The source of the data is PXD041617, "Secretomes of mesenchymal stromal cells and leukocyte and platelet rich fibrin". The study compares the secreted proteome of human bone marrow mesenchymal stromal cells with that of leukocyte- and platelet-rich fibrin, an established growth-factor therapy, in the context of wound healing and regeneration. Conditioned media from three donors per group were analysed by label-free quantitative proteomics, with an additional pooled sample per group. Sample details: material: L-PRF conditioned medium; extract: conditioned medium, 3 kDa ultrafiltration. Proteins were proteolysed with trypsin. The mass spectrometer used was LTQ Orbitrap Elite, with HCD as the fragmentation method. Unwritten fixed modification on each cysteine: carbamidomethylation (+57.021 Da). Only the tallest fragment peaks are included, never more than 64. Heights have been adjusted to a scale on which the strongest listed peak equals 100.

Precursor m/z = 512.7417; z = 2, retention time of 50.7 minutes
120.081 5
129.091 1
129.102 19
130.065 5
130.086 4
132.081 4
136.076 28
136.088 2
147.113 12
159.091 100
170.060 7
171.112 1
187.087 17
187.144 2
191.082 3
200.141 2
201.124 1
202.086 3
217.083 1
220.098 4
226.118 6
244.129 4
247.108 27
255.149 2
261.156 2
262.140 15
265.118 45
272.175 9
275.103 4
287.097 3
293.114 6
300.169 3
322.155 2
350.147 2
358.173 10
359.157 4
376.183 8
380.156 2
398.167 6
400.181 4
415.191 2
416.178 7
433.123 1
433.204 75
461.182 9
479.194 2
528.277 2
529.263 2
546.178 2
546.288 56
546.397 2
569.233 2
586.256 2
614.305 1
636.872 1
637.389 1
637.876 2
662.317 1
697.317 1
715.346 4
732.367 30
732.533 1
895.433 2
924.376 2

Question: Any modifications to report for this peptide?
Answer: The answer is no.

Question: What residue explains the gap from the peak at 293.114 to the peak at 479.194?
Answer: The separation is 186.080, consistent with tryptophan (W) at residue mass 186.079.

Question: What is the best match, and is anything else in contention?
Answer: EYWLGNDK
Assignment confidence: confident, 99%
Alternative assignments: none close

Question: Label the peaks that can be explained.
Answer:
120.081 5 ?
129.091 1 ?
129.102 19 y1-H2O
130.065 5 ?
130.086 4 y1-NH3
132.081 4 ?
136.076 28 immonium Y
136.088 2 ?
147.113 12 y1
159.091 100 immonium W
170.060 7 ?
171.112 1 int LG
187.087 17 ?
187.144 2 ?
191.082 3 ?
200.141 2 ?
201.124 1 ?
202.086 3 ?
217.083 1 ?
220.098 4 ?
226.118 6 ?
244.129 4 y2-H2O
247.108 27 ?
255.149 2 ?
261.156 2 ?
262.140 15 y2
265.118 45 a2
272.175 9 int WL-CO
275.103 4 b2-H2O
287.097 3 int GND
293.114 6 b2
300.169 3 int WL
322.155 2 int YW-CO
350.147 2 int YW
358.173 10 y3-H2O
359.157 4 y3-NH3
376.183 8 y3
380.156 2 ?
398.167 6 ?
400.181 4 int LGND
415.191 2 y4-H2O
416.178 7 y4-NH3
433.123 1 ?
433.204 75 y4
461.182 9 b3-H2O
479.194 2 b3
528.277 2 y5-H2O
529.263 2 y5-NH3
546.178 2 ?
546.288 56 y5
546.397 2 ?
569.233 2 ?
586.256 2 ?
614.305 1 ?
636.872 1 ?
637.389 1 ?
637.876 2 ?
662.317 1 ?
697.317 1 ?
715.346 4 y6-NH3
732.367 30 y6
732.533 1 ?
895.433 2 y7
924.376 2 ?

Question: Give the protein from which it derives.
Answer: Fibrinogen beta chain (FGB, P02675), residues 321 to 328.

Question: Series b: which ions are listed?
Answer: b2 and b3.